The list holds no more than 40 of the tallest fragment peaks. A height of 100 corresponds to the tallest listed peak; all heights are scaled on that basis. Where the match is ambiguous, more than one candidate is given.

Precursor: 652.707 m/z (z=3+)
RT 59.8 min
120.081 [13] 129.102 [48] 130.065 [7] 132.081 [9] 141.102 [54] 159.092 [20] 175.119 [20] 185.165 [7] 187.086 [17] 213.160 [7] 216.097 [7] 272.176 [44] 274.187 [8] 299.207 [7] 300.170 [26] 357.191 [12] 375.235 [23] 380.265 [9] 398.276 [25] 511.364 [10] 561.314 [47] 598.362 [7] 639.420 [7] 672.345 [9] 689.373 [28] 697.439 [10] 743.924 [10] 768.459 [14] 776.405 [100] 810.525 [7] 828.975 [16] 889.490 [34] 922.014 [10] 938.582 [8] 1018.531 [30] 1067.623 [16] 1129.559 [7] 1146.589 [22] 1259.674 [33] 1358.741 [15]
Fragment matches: y1 +R (175.119) | y2 +V (274.187) | y3 +T (375.235) | y4 +W (561.314) | y5 +Q (689.373) | y6 +S (776.405) | y7 +L (889.490) | y8 +E (1018.531) | y9 +Q (1146.589) | y10 +L (1259.674) | y11 +V (1358.741) | y12++ +K (743.924) | y14++ +GL (828.975) | y15++ +W (922.014) | b2 +LW (300.170) | b3 +G (357.191) | b6 +LKV (697.439) | b7 +L (810.525) | b8 +Q (938.582) | b9 +E (1067.623) | y5-NH3 (672.345) | y9-NH3 (1129.559) | a2 (272.176) | internal-VL-CO (185.165) | internal-VL (213.160) | internal-SQ (216.097) | internal-GLK (299.207) | internal-GLKV (398.276) | imm. W (159.092)
Hits:
#1 LWGLKVLQELSQWTVR (confidence 0.99)
Mods: none
Matched intensity: 76%
Cleavages seen: 15 of 15
Observed mass: 1955.099 Da
Order taken from the database: none

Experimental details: The sample: run type: standard. Fragmentation by HCD. Origin: chemical peptide synthesis.